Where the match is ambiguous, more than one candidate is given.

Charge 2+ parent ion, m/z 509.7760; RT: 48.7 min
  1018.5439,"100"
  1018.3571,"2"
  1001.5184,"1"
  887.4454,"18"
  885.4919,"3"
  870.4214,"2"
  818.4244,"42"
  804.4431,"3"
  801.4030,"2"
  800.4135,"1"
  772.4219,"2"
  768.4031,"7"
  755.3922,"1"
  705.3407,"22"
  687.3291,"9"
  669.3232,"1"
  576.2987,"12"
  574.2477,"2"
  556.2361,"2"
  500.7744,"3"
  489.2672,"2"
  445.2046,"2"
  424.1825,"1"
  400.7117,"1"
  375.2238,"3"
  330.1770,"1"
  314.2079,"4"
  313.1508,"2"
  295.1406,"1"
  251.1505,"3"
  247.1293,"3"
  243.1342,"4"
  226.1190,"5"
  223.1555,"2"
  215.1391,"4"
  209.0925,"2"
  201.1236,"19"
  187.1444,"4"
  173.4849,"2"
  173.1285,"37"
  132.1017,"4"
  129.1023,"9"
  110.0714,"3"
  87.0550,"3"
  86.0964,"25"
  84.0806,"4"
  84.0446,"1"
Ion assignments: y1+ +L = 132.1017, y2+ +D = 247.1293, y3+ +K = 375.2238, y4+ +N = 489.2672, y5+ +S = 576.2987, y6+ +E = 705.3407, y7+ +L = 818.4244, b2+ +SL = 201.1236, b3+ +L = 314.2079, b7+ = 772.4219, b8+ +D = 887.4454, y6-H2O+ = 687.3291, y7-H2O+ = 800.4135, y7-NH3+ = 801.4030, y7-H2O++ = 400.7117, b7-NH3+ = 755.3922, b8-NH3+ = 870.4214, a2+ = 173.1285, prec-H2O++ = 500.7744, prec+ = 1018.5439, int(LE-CO) = 215.1391, int(LE) = 243.1342, int(SNK) = 330.1770, int(SNKD) = 445.2046, imm(E-H2O) = 84.0446, imm(K-NH3) = 84.0806, imm(L/I) = 86.0964, imm(N) = 87.0550
Likeliest peptide: SLLESNKDL
How sure: very strong, 99%
Mods: none; Chemical formula: C43H75N11O17; Error: +3.1 ppm; Backbone bonds with an ion: 7 of 8; Source protein: Amino acid transporter heavy chain SLC3A2 (SLC3A2, P08195); Organism: Homo sapiens

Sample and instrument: Source species: Homo sapiens. The sample: run type: fraction series; strain: SK-N-MC expressing HLA-A*02:01; material: cells; health: Ewing sarcoma; treatment: untreated; extract: HLA class I peptides (bb7.2 immunoprecipitation); fraction: 8. Proteolytic digestion was not part of the sample preparation. Note that the instrument was Orbitrap Fusion.